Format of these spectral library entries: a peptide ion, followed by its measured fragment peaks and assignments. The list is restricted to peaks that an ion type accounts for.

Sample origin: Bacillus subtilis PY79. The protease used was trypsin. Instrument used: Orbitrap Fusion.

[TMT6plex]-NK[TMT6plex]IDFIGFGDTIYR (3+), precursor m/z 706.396
120.081,1459 imm F
136.076,1020 imm Y
158.093,481 y_1-NH3
175.119,2971 y_1
230.171,6721 whole tag
321.156,642 y_2-NH3
344.214,466 b_1
351.240,626 b_2++
407.783,443 b_3++
552.316,2539 y_4
595.375,389 b_6++
623.885,929 b_7++
725.929,487 b_9++
825.461,539 b_11-NH3++
928.456,2765 y_8
929.590,10000 b_4
1041.536,794 y_9
1076.654,2528 b_5
1188.610,3833 y_10
1303.641,861 y_11
1416.724,598 y_12
1565.875,3619 b_10
How sure: 0.99

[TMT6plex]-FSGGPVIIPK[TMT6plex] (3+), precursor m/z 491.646
120.081,1089 imm F
230.171,3877 whole tag
349.245,249 a_1
376.277,3572 y_1
377.240,643 b_1
464.274,302 b_2
473.331,10000 y_2
521.294,459 b_3
550.323,432 a_4
578.316,5947 b_4
586.415,426 y_3
675.369,1296 b_5
699.500,120 y_4
746.443,4421 a_6
756.422,197 b_6-H2O
774.438,6479 b_6
859.527,1108 a_7
887.522,1921 b_7
How sure: 0.99